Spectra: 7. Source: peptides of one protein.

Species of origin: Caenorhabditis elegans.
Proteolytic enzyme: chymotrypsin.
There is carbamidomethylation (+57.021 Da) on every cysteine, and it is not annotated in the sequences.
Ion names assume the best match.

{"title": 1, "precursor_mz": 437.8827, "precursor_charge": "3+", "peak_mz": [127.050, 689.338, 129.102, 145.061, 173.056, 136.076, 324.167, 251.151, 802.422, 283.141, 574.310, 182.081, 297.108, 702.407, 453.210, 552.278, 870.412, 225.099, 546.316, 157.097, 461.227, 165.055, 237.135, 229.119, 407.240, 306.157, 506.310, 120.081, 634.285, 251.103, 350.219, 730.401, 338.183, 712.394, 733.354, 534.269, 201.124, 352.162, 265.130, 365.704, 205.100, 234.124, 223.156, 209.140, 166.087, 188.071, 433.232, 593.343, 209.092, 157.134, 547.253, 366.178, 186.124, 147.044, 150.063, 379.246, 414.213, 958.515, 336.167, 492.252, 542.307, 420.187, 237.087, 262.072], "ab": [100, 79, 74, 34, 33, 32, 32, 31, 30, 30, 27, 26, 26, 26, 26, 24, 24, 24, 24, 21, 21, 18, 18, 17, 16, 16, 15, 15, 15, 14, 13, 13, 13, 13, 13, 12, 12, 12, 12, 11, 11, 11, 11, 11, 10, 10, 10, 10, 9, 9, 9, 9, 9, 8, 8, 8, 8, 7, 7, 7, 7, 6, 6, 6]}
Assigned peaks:
182.081 → y1+
297.108 → y2+
547.253 → y4+
634.285 → y5+
733.354 → y6+
870.412 → y7+
492.252 → y8++
173.056 → b2+
145.061 → a2+
136.076 → immonium Y
Best hit: GDGVIHVSHIDY [very high]

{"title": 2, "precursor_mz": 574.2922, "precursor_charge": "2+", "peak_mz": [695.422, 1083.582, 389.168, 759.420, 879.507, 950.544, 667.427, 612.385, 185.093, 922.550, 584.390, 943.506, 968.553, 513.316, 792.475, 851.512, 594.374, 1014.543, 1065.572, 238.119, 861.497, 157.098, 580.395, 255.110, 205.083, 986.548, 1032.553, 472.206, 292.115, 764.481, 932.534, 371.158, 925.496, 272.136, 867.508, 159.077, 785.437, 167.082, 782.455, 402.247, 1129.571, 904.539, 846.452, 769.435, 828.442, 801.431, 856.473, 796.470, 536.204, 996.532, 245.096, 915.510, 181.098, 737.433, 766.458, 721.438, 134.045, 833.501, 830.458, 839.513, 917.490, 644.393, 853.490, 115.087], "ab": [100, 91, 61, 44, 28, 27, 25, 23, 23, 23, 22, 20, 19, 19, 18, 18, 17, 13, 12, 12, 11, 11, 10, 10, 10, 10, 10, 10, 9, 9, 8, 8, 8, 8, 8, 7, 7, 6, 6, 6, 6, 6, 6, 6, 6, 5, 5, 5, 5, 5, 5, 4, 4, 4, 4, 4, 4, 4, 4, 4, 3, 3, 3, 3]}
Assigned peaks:
134.045 → y1+
205.083 → y2+
292.115 → y3+
389.168 → y4+
536.204 → y5+
1032.553 → y9+
272.136 → b2+
513.316 → b4+
612.385 → b5+
759.420 → b6+
856.473 → b7+
943.506 → b8+
1014.543 → b9+
371.158 → y4-H2O+
472.206 → y5-CH4SO+
968.553 → y9-CH4SO+
255.110 → b2-NH3+
594.374 → b5-H2O+
695.422 → b6-CH4SO+
792.475 → b7-CH4SO+
879.507 → b8-CH4SO+
925.496 → b8-H2O+
950.544 → b9-CH4SO+
996.532 → b9-H2O+
584.390 → a5+
915.510 → a8+
986.548 → a9+
Best hit: DRLKVM(+15.99)PSAD [very high]

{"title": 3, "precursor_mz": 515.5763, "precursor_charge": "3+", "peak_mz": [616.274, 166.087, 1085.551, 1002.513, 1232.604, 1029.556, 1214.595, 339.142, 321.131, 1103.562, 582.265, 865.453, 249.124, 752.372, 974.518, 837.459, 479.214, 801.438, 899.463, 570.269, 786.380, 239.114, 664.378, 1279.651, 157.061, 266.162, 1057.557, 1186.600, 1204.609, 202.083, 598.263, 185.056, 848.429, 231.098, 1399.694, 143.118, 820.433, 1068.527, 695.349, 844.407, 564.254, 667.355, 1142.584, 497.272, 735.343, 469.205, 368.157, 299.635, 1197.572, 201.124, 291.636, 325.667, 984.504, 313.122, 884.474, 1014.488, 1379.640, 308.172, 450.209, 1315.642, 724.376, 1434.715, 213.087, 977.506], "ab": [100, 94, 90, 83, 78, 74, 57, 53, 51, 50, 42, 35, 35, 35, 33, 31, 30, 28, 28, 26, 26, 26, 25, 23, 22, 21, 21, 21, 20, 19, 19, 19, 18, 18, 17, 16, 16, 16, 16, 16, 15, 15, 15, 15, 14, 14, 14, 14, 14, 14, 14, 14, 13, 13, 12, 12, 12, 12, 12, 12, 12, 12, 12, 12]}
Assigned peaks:
166.087 → y1+
313.122 → y2+
202.083 → b2+
339.142 → b3+
582.265 → b5+
291.636 → b5++
695.349 → b6+
752.372 → b7+
865.453 → b8+
1002.513 → b9+
1103.562 → b10+
1232.604 → b11+
1379.640 → b12+
249.124 → y2-CH4SO+
479.214 → y4-CH4SO+
616.274 → y5-CH4SO+
786.380 → y7-CH4SO+
899.463 → y8-CH4SO+
1014.488 → y9-CH4SO+
1142.584 → y10-CH4SO+
1279.651 → y11-CH4SO+
185.056 → b2-NH3+
321.131 → b3-H2O+
450.209 → b4-NH3+
564.254 → b5-H2O+
735.343 → b7-NH3+
848.429 → b8-NH3+
984.504 → b9-H2O+
1085.551 → b10-H2O+
1214.595 → b11-H2O+
1315.642 → b12-CH4SO+
667.355 → a6+
724.376 → a7+
837.459 → a8+
974.518 → a9+
1204.609 → a11+
213.087 → internal TE-H2O
231.098 → internal TE
239.114 → internal HT
266.162 → internal HK
308.172 → internal GIH
368.157 → internal HTE
Best hit: SNHKDLGIHTEM(+15.99)F [very high]

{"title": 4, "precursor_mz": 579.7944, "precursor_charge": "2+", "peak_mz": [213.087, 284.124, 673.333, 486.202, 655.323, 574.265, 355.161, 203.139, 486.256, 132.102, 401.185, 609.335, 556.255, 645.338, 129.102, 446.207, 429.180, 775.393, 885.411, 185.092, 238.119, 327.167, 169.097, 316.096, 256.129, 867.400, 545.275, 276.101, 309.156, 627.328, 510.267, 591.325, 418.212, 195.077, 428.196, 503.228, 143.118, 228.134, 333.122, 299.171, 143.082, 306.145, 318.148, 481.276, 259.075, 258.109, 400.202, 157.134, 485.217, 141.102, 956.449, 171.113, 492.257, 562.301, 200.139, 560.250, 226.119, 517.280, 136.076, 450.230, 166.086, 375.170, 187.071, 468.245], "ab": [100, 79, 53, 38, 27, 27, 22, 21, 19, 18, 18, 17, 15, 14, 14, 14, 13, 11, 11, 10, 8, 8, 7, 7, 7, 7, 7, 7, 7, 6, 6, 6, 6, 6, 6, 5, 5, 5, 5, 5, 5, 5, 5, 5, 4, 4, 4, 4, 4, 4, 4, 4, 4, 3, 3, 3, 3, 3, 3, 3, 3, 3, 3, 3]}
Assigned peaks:
132.102 → y1+
203.139 → y2+
486.256 → y5+
276.101 → b2+
333.122 → b3+
446.207 → b4+
503.228 → b5+
574.265 → b6+
673.333 → b7+
885.411 → b9+
956.449 → b10+
468.245 → y5-H2O+
259.075 → b2-NH3+
316.096 → b3-NH3+
428.196 → b4-H2O+
429.180 → b4-NH3+
485.217 → b5-H2O+
486.202 → b5-NH3+
510.267 → b6-CH4SO+
556.255 → b6-H2O+
609.335 → b7-CH4SO+
655.323 → b7-H2O+
867.400 → b9-H2O+
418.212 → a4+
645.338 → a7+
143.082 → internal AA
143.118 → internal GI-CO
171.113 → internal GI
185.092 → internal PD-CO
187.071 → internal DA
213.087 → internal PD
228.134 → internal GIG
258.109 → internal DAA
284.124 → internal PDA
299.171 → internal GIGA
318.148 → internal M(+15.99)GI
355.161 → internal PDAA
375.170 → internal M(+15.99)GIG
Best hit: QM(+15.99)GIGAVPDAAL [very high]

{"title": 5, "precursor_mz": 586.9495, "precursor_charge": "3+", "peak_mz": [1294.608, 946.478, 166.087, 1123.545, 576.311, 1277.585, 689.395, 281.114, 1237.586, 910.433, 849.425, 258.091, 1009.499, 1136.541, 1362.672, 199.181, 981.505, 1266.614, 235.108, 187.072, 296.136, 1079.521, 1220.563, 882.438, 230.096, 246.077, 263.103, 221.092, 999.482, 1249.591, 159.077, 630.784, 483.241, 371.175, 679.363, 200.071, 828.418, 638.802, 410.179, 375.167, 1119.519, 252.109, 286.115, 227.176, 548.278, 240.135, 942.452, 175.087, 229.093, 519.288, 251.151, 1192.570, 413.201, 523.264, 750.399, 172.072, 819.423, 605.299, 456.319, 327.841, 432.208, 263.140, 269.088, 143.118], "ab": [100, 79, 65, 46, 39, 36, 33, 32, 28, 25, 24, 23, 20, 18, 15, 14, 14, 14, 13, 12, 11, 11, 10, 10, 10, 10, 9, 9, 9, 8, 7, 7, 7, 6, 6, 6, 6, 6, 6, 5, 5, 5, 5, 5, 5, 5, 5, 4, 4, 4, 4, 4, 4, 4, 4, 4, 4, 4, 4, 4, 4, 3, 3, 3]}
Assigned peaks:
166.087 → y1+
281.114 → y2+
159.077 → b2+
296.136 → b3+
410.179 → b4+
523.264 → b5+
679.363 → b6+
750.399 → b7+
910.433 → b8+
1009.499 → b9+
1123.545 → b10+
1237.586 → b11+
1294.608 → b12+
263.103 → y2-H2O+
1220.563 → b11-NH3+
1277.585 → b12-NH3+
638.802 → b12-H2O++
882.438 → a8+
981.505 → a9+
1266.614 → a12+
172.072 → internal NG
187.072 → internal AD
229.093 → internal NN
252.109 → internal HN
286.115 → internal NNG
Best hit: TGHNLRACVNNGIADF [very high]

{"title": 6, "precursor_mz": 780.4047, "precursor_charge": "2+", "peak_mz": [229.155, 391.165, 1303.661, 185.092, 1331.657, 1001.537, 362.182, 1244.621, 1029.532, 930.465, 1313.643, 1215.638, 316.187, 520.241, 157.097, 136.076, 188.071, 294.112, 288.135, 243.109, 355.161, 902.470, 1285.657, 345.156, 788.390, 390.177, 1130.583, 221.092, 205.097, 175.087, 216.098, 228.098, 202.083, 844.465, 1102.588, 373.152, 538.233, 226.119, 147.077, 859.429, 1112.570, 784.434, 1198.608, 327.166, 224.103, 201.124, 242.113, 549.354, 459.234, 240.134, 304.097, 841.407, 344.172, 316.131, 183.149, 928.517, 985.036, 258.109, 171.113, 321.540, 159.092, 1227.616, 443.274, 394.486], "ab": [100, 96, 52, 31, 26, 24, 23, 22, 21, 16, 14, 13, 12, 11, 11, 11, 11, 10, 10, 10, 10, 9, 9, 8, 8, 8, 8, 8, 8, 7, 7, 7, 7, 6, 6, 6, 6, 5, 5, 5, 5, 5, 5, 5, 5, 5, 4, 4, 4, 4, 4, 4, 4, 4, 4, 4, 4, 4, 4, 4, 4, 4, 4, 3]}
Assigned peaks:
229.155 → y2+
316.187 → y3+
928.517 → y9+
1215.638 → y12+
788.390 → b8+
859.429 → b9+
930.465 → b10+
1029.532 → b11+
1130.583 → b12+
1244.621 → b13+
1331.657 → b14+
1198.608 → y12-NH3+
228.098 → b3-H2O+
327.166 → b4-H2O+
1112.570 → b12-H2O+
1313.643 → b14-H2O+
902.470 → a10+
1001.537 → a11+
1102.588 → a12+
1303.661 → a14+
Best hit: GTSVDTARAAVTNSPL [very high]

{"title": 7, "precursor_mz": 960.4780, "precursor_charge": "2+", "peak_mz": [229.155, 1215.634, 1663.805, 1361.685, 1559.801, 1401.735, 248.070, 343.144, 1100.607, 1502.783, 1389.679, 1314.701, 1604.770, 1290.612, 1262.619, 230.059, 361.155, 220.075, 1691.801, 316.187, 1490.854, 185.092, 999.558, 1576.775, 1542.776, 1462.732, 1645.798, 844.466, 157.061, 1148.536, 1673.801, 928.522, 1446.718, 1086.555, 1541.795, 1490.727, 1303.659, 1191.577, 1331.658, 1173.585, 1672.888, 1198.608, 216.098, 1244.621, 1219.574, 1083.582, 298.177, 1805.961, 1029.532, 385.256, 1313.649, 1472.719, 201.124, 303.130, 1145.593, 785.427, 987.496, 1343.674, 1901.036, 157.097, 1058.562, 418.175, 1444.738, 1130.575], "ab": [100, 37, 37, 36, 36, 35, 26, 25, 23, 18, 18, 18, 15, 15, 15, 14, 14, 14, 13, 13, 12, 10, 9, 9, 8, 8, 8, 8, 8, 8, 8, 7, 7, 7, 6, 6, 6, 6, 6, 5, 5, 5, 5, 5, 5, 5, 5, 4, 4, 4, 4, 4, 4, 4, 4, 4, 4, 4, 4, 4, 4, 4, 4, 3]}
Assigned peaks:
229.155 → y2+
316.187 → y3+
928.522 → y9+
999.558 → y10+
1100.607 → y11+
1215.634 → y12+
1314.701 → y13+
1401.735 → y14+
1502.783 → y15+
1559.801 → y16+
1672.888 → y17+
248.070 → b2+
361.155 → b3+
418.175 → b4+
1148.536 → b11+
1219.574 → b12+
1290.612 → b13+
1389.679 → b14+
1490.727 → b15+
1604.770 → b16+
1691.801 → b17+
298.177 → y3-H2O+
1083.582 → y11-NH3+
1198.608 → y12-NH3+
1541.795 → y16-H2O+
1542.776 → y16-NH3+
230.059 → b2-H2O+
343.144 → b3-H2O+
1472.719 → b15-H2O+
1673.801 → b17-H2O+
220.075 → a2+
1191.577 → a12+
1262.619 → a13+
1361.685 → a14+
1462.732 → a15+
1576.775 → a16+
1663.805 → a17+
157.097 → internal SP-CO
185.092 → internal SP
201.124 → internal SL
216.098 → internal TN
303.130 → internal TNS
Best hit: CSLGTSVDTARAAVTNSPL [very high]

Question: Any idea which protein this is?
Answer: Acetyl-CoA hydrolase (acer-1, Q18599).

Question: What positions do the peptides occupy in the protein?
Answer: TGHNLRACVNNGIADF (113-128), CSLGTSVDTARAAVTNSPL (163-181), GTSVDTARAAVTNSPL (166-181), GDGVIHVSHIDY (195-206), QMGIGAVPDAAL (247-258), SNHKDLGIHTEMF (262-274), DRLKVMPSAD (462-471).

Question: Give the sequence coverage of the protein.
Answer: Of the 471 residues in the protein, the peptides cover 82, or 17%.